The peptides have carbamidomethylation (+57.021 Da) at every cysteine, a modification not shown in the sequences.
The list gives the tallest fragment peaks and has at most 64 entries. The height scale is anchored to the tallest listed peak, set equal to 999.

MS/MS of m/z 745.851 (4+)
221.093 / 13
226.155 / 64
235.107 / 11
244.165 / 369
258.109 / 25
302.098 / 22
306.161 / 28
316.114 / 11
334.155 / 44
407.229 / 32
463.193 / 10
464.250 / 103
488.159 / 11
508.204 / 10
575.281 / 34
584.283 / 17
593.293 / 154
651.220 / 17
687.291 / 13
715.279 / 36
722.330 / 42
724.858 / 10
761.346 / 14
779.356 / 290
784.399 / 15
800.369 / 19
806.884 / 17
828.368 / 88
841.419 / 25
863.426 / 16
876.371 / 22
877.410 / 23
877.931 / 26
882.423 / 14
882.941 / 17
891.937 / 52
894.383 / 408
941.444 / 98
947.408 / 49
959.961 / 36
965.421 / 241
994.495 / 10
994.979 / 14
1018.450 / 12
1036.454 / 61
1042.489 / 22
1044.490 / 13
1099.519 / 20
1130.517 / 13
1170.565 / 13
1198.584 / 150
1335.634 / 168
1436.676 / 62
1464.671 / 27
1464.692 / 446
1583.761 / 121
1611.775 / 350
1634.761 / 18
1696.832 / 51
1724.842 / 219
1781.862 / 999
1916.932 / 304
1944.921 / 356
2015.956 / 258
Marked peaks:
244.165 → y2+ +PK
407.229 → y3+ +Y
464.250 → y4+ +G
593.293 → y5+ +E
722.330 → y6+ +E
779.356 → y7+ +G
894.383 → y8+ +D
965.421 → y9+ +A
1036.454 → y10+ +A
334.155 → b2+ +FW
463.193 → b3+ +E
715.279 → b5+ +DH
828.368 → b6+ +L
941.444 → b7+ +I
1042.489 → b8+ +T
1099.519 → b9+ +G
1198.584 → b10+ +V
1335.634 → b11+ +H
1464.692 → b12+ +E
1611.775 → b13+ +F
1724.842 → b14+ +L
1781.862 → b15+ +G
1944.921 → b16+ +Y
2015.956 → b17+ +A
226.155 → y2-H2O+
575.281 → y5-H2O+
761.346 → y7-H2O+
876.371 → y8-H2O+
947.408 → y9-H2O+
1018.450 → y10-H2O+
882.423 → b15-H2O++
306.161 → a2+
687.291 → a5+
800.369 → a6+
1583.761 → a13+
1916.932 → a16+
221.093 → internal GY
235.107 → internal YA
258.109 → internal AAD
302.098 → internal DGE
316.114 → internal GEE
ID: FWEDHLITGVHEFLGYAADGEEGYPK, 0.99
Elemental formula: C139H190N32O42; Explained intensity: 92%; Precursor neutral mass: 2979.375 Da; Order not fixed by the main ion series: F1-W2, D4-H5, P25-K26

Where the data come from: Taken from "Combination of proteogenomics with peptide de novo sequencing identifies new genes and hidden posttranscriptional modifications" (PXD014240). Source organism: Sordaria macrospora. Sample details: strain: R19027 (wild type); genotype: wild type; genome: PRJNA391581; material: mycelium; time: 7 days; medium: BMM liquid medium; method: trypsin digestion, pH 8. Proteolytic enzyme: trypsin.